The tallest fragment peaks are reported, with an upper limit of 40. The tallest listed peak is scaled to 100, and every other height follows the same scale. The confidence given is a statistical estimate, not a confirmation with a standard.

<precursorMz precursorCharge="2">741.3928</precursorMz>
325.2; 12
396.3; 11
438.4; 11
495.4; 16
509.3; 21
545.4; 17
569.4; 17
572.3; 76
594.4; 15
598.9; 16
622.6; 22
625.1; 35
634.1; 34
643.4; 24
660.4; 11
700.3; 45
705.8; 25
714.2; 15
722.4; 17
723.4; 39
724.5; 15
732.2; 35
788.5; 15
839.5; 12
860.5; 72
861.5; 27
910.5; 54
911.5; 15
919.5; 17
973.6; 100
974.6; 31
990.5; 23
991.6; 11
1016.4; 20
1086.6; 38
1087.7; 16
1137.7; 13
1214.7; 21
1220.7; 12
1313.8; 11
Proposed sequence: APVQIIC[Carbamidomethyl]GAPNVDK (confident)
Mods: carbamidomethylation on C7; Chemical formula: C64H108N18O20S; Matched intensity: 68%; Bonds covered: 9 of 13; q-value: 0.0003; From protein: Phenylalanine--tRNA ligase beta subunit (pheT, P17922); Observed mass: 1480.771 Da; Cleavage: one end was not made by the enzyme
Fragment annotation:
- 396.3: b4
- 509.3: b5
- 572.3: y5
- 594.4: a6
- 598.9: y11-H2O^2
- 622.6: b6
- 643.4: y6
- 700.3: y7
- 732.2: prec-H2O^2
- 839.5: b8
- 860.5: y8
- 861.5: y8+i
- 910.5: b9
- 911.5: b9+i
- 973.6: y9
- 974.6: y9+i
- 990.5: b10-NH3
- 991.6: b10-NH3+i
- 1086.6: y10
- 1087.7: y10+i
- 1214.7: y11
- 1220.7: b12
- 1313.8: y12

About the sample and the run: Organism of origin: Bacillus subtilis subsp. subtilis str. 168. Protease used: trypsin. The peptide ions were fragmented by CID. Fragment tolerance: 0.5 m/z.